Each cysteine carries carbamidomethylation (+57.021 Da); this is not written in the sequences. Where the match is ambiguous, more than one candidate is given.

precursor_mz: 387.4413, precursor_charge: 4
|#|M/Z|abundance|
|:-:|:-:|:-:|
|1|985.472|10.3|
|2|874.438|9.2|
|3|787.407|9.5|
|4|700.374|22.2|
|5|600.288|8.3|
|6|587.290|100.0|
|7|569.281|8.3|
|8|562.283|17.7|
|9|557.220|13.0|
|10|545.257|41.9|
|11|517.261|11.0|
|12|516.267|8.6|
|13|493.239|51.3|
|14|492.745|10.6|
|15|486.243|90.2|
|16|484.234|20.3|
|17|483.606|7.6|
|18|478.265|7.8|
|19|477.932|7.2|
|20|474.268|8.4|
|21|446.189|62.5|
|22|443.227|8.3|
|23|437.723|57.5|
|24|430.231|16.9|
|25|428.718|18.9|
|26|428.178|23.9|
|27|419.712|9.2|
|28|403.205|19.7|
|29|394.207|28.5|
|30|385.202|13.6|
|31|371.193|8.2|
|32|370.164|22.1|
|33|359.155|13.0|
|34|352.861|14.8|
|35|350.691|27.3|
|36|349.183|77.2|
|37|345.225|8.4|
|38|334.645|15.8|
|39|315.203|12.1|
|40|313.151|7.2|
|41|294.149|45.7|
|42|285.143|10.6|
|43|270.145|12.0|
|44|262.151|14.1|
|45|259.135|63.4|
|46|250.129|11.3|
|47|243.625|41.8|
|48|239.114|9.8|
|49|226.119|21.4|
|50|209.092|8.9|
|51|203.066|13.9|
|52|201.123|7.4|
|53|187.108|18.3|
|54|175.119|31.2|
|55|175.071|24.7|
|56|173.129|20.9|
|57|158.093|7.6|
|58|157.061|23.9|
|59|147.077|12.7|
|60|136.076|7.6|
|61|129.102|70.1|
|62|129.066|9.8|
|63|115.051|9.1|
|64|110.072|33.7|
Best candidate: SDKDVQSSLTHSSR, very strong, 99%
Monoisotopic mass: 1545.7383 Da | Precursor error: -1.4 ppm | From protein: NK-tumor recognition protein (NKTR, P30414) | Organism: Homo sapiens | Stretches of unproven order: S1-D2, K3-D4
What each peak is: 175.119 y1 +R, 262.151 y2 +S, 349.183 y3 +S, 486.243 y4 +H, 243.625 y4²⁺, 587.290 y5 +T, 294.149 y5²⁺, 700.374 y6 +L, 350.691 y6²⁺, 787.407 y7 +S, 394.207 y7²⁺, 874.438 y8 +S, 437.723 y8²⁺, 203.066 b2 +SD, 446.189 b4 +KD, 545.257 b5 +V, 158.093 y1-NH3, 569.281 y5-H2O, 285.143 y5-H2O²⁺, 385.202 y7-H2O²⁺, 428.718 y8-H2O²⁺, 985.472 y9-NH3, 492.745 y9-H2O²⁺, 493.239 y9-NH3²⁺, 600.288 y11-NH3²⁺, 313.151 b3-H2O, 428.178 b4-H2O, 175.071 a2, 517.261 a5, 173.129 internal SL-CO, 201.123 internal SL, 239.114 internal TH, 359.155 internal DKD, 110.072 Imm-H

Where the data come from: Sample species: Homo sapiens. Recorded for this sample: strain: HEK293T; material: cells; treatment: MAGED2 wild type bait; genotype: MAGED2 wild type. The proteins had been digested by trypsin. The peptide ions were fragmented by HCD.